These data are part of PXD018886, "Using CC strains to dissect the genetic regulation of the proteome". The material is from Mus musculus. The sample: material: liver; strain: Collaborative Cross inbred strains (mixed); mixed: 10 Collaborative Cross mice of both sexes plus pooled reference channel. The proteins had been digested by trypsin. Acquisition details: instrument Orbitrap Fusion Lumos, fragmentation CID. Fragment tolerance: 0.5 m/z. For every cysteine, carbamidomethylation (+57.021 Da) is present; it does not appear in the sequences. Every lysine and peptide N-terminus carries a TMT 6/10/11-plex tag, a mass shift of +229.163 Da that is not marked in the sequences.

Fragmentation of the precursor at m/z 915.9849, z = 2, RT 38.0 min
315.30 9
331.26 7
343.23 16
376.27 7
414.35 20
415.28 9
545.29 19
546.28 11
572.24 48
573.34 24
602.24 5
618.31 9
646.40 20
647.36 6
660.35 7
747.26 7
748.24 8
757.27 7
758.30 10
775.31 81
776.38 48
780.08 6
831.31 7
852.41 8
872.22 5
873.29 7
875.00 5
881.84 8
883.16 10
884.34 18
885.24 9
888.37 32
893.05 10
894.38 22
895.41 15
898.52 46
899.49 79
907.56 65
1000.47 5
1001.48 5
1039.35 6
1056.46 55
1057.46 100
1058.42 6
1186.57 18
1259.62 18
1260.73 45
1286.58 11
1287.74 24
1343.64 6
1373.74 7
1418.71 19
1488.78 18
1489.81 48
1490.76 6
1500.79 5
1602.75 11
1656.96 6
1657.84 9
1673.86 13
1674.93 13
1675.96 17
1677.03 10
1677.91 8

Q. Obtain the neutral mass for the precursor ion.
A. Subtract 1.00728 from the m/z and multiply the result by 2: 1829.955 Da.

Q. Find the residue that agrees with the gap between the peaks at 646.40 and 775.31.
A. Measured gap 128.91 versus residue mass 129.04: a match to glutamate (E).

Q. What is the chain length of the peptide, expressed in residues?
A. Its length is 16 residues.

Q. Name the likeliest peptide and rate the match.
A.
#1 IAMTEPGAGSDLQGVR (confident)

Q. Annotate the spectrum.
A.
y3	331.26
y5	572.24
y8	831.31
y11	1056.46
y13	1286.58
y15	1488.78
b1	343.23
b2	414.35
b3	545.29
b4	646.40
b5	775.31
b6	872.22
b8	1000.47
b9	1057.46
b11	1259.62
b13	1500.79
b15	1656.96
y9-H2O	884.34
a1	315.30
a4	618.31
a5	747.26
y5 isotope	573.34
b4 isotope	647.36
b5 isotope	776.38
y9-H2O isotope	885.24
b9 isotope	1058.42